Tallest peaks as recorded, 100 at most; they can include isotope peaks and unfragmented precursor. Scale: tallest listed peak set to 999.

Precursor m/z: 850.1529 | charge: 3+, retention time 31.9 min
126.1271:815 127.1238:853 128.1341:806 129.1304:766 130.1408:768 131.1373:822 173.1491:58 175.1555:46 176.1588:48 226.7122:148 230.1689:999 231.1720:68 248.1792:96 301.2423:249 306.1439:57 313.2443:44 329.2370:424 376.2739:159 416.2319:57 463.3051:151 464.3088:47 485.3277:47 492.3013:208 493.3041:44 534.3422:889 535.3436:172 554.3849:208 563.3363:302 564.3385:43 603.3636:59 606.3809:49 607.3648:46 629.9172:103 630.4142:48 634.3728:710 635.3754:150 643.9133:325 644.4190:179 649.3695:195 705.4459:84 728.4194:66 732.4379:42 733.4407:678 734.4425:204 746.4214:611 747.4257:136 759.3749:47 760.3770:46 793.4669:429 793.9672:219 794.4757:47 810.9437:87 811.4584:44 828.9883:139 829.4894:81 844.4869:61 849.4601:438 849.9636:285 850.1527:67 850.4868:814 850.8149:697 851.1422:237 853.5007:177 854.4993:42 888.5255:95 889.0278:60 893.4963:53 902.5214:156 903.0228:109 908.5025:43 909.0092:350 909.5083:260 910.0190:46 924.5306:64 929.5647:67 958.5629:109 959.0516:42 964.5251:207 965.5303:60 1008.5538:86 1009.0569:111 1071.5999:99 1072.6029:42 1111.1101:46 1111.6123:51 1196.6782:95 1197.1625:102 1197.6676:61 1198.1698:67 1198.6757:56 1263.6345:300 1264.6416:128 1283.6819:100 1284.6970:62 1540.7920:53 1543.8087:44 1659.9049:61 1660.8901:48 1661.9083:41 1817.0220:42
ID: (tmt)-VYAAVPVK(tmt)PSDAFPNASK(tmt), 90%
PTMs: a TMT 6/10/11-plex tag on the N-terminus, a TMT 6/10/11-plex tag on K8 and a TMT 6/10/11-plex tag on K18; Molecular formula: C110[13C]12H193N24[15N]3O31; Calculated mass: 2547.4669 Da; Error: -11.8 ppm
Peak identities:
- 376.27: y1
- 463.31: y2
- 534.34: y3
- 329.24: b1
- 492.30: b2
- 563.34: b3
- 634.37: b4
- 733.44: b5
- 929.56: b7
- 643.91: b8^2
- 793.47: b11^2
- 828.99: b12^2
- 902.52: b13^2
- 301.24: a1
- 606.38: a4
- 705.45: a5
- 844.49: parent-17^3
- 850.15: parent^3
- 306.14: internal YAA
- 554.38: internal PVK(tmt)
- 853.50: internal PVK(tmt)PSD
- 230.17: intact tag
- 126.13: tag reporter
- 127.12: tag reporter
- 128.13: tag reporter
- 129.13: tag reporter
- 130.14: tag reporter
- 131.14: tag reporter
- 231.17: intact tag M+1
- 464.31: y2 M+1
- 493.30: b2 M+1
- 535.34: y3 M+1
- 564.34: b3 M+1
- 635.38: b4 M+1
- 644.42: b8^2 M+1
- 734.44: b5 M+1
- 793.97: b11^2 M+1
- 794.48: b11^2 M+2
- 829.49: b12^2 M+1
- 854.50: internal PVK(tmt)PSD M+1
- 903.02: b13^2 M+1

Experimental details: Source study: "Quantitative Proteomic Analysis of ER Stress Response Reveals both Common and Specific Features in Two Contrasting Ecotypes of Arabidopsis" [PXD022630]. The origin of the sample is Arabidopsis thaliana. Sample details: material: whole seedlings. Enzyme used for proteolysis: trypsin. MS2 spectra: HCD, acquired on Q Exactive.